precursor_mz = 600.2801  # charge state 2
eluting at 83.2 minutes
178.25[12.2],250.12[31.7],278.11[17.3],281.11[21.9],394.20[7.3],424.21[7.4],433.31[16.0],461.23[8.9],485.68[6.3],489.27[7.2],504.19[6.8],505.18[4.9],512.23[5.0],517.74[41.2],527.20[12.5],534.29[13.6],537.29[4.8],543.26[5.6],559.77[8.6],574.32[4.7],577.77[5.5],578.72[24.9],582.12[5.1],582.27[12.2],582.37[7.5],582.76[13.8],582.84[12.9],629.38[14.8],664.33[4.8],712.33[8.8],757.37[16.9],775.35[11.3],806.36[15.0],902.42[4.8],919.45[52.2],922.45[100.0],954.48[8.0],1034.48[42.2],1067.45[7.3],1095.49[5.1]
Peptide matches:
#1 NYPHFFLDF, probability 99%
Monoisotopic mass: 1198.5447 Da
Bond coverage: 6 of 8
Protein's organism: Homo sapiens
Observed mass: 1198.546 Da
Order not shown by the fragments: P3-H4
Ions assigned: 250.12 a2; 278.11 b2; 281.11 y2; 394.20 y3; 512.23 b4; 517.74 b8²⁺; 543.26 y8²⁺; 757.37 internal PHFFLD; 806.36 b6; 902.42 b7-NH3; 919.45 b7; 922.45 y7; 1034.48 b8

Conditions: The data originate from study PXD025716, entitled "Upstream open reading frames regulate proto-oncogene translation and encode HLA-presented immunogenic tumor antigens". The specimen is from Homo sapiens. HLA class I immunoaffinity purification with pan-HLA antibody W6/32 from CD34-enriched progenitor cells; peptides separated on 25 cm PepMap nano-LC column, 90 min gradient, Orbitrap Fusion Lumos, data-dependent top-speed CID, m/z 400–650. The sample: material: CD34-enriched hematopoietic progenitor cells from mobilized blood; clinical group: benign (no hematological malignancy); extract: HLA class I peptides (W6/32 immunoaffinity); method: nano-LC-MS/MS, Orbitrap Fusion Lumos, CID, positive. Peptides analyzed as is, no protease digest. Dissociation method: CID.